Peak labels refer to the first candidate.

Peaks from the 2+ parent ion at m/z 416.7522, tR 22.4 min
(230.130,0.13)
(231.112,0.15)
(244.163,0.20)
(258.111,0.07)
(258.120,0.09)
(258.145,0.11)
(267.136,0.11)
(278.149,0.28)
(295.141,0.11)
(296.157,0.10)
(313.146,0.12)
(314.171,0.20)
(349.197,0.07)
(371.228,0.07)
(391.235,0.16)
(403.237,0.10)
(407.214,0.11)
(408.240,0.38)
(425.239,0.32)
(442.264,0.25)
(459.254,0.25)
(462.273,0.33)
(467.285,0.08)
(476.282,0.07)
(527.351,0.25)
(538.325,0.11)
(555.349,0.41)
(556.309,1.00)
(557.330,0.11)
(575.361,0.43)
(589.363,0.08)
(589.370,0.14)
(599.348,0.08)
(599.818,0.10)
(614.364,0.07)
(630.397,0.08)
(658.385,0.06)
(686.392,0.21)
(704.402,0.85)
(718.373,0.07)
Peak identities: 278.149 -> y2, 391.235 -> y3, 462.273 -> y4, 575.361 -> y5, 704.402 -> y6, 258.145 -> b2, 371.228 -> b3, 442.264 -> b4, 555.349 -> b5, 686.392 -> b6, 425.239 -> b4-NH3, 538.325 -> b5-NH3, 527.351 -> a5, 408.240 -> parent-NH3++, 296.157 -> internal-EIA-H2O, 314.171 -> internal-EIA
Match: KEIAIMK
ID confidence: 0.99
Mods: none
Molecular formula: C37H69N9O10S
Precursor mass error: +1.2 ppm
Intensity explained: 56%
Bond coverage: 6 of 6
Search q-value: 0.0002
Measured neutral mass: 831.490 Da
Order taken from the database: none

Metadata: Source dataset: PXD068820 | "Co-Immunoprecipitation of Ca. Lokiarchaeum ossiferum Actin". The sample originates from Candidatus Lokiarchaeum ossiferum. Conditions of this sample: material: formaldehyde-crosslinked cell lysate; treatment: IgG beads (control); extract: immunoprecipitation, on-bead digest. The peptides result from digestion with trypsin. The instrument in this experiment was timsTOF HT.